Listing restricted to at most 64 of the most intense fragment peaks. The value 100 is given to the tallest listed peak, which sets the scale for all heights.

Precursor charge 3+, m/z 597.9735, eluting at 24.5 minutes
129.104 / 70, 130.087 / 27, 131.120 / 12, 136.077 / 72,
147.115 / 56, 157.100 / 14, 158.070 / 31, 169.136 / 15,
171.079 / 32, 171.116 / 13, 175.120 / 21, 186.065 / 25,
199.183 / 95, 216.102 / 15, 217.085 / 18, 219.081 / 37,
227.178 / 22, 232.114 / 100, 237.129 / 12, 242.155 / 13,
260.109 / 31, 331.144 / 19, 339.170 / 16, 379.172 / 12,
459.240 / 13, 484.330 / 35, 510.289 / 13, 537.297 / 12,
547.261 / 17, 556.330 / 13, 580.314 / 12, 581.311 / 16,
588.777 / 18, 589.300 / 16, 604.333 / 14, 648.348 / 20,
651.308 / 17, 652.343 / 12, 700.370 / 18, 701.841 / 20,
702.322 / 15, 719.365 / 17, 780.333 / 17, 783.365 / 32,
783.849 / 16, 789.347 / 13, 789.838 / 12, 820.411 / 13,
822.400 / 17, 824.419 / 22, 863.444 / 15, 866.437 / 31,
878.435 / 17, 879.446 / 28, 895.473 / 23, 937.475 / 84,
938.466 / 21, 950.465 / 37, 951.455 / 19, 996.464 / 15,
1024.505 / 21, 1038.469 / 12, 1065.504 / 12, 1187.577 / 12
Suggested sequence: LIYTNYEAGKDDYVK
Assignment confidence: confident
Not ruled out: none
Molecular formula: C82H122N18O27 | Mass error: +14.5 ppm | Intensity explained: 38% | Bonds covered: 8 of 14 | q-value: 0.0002 | From protein: Glutathione S-transferase P (GSTP1, P09211) | Location: 107-121 | Organism: Homo sapiens | Precursor neutral mass: 1790.899 Da | Termini: one end was not made by the enzyme | Residues the ladder does not order: G9-V14
Marked peaks: 199.18 a2; 136.08 Imm-Y; 129.10 y1-H2O; 147.12 y1; 950.47 b8-H2O; 783.37 y13^2+; 879.45 b7-H2O; 130.09 y1-NH3; 895.47 y8; 227.18 b2; 824.42 y7; 1024.51 y9; 701.84 y12^2+; 951.46 b8-NH3; 651.31 y11^2+; 878.44 y8-NH3; 1187.58 y10

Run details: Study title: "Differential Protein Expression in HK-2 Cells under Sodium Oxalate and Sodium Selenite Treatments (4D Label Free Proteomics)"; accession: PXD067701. This one is from Homo sapiens. Sample conditions: strain: HK-2; material: cells. The digest was prepared with trypsin. Mass spectrometer Q Exactive, fragmentation HCD.